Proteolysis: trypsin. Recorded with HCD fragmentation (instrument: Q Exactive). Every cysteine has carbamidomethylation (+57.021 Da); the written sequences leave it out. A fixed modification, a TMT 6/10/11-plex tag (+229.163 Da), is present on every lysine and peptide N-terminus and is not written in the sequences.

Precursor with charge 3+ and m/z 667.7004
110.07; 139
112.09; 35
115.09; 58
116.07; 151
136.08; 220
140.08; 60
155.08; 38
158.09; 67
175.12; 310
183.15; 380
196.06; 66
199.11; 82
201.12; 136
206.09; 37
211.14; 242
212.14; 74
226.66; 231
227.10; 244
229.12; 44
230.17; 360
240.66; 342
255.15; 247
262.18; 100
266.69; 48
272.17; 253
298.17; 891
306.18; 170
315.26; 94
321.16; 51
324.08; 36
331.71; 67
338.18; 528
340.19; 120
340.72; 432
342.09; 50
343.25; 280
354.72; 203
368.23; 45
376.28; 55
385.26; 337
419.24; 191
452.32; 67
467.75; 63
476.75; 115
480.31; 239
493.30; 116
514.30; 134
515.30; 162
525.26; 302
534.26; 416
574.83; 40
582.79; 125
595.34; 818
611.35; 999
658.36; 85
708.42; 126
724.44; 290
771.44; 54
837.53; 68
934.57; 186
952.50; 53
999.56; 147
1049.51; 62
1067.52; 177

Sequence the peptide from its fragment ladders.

Precursor m/z 667.7004 at 3+ works out to 2000.079 Da neutral mass.

The y series is read from the C-terminus and starts from water plus a proton (19.018):
y1 175.12: +156.10 = R
y2 272.17: +97.05 = P
y3 385.26: +113.09 = L/I
y4 514.30: +129.04 = E
y5 611.35: +97.05 = P
y6 724.44: +113.09 = L/I
y8 934.57: +210.13 = tentatively L/I + P, order unknown
Difference between MH+ and the last y ion: 1066.52 = a stretch of undetermined residues

b ladder (N-terminus first), start = proton (1.007):
b1 343.25: +342.24 = L/I with the terminal +229.16
b2 480.31: +137.06 = H
b3 595.34: +115.03 = D
b4 708.42: +113.08 = L/I
b6 952.50: +244.08 = tentatively D + E, or M(+15.99) + P, order unknown
b7 1067.52: +115.02 = D

Combined: LHDL[244.08]D[210.13]LPELPR. These steps give only the mass of each gap. Mass does not tell L from I, so L stands for either.

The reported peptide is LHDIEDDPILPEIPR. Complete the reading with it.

ED accounts for the 244.08 gap (calc. 244.070).
PI accounts for the 210.13 gap (calc. 210.137).
The peptide's calculated mass is 2000.078 Da.

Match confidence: 0.99
What each peak is:
ion	m/z
y5	611.35
b3^2	298.17
b3	595.34
b7^2	534.26
PI-CO internal	183.15
whole tag	230.17
b2^2	240.66
y3	385.26
y1	175.12
b7-H2O^2	525.26
y6	724.44
b1	343.25
y2	272.17
y2-NH3	255.15
PE internal	227.10
PI internal	211.14
b2	480.31
b4^2	354.72
b5^2	419.24
y8	934.57
b7	1067.52
y5^2	306.18
immonium H	110.07
DI-CO internal	201.12
y4	514.30
b4	708.42
b8^2	582.79
LPE internal	340.19
b6^2	476.75
a1	315.26
PE-CO internal	199.11
y1-NH3	158.09
a2	452.32
b6-H2O^2	467.75
b7-H2O	1049.51
b6	952.50
y3-NH3	368.23
DI internal	229.12
immonium R-NH3	112.09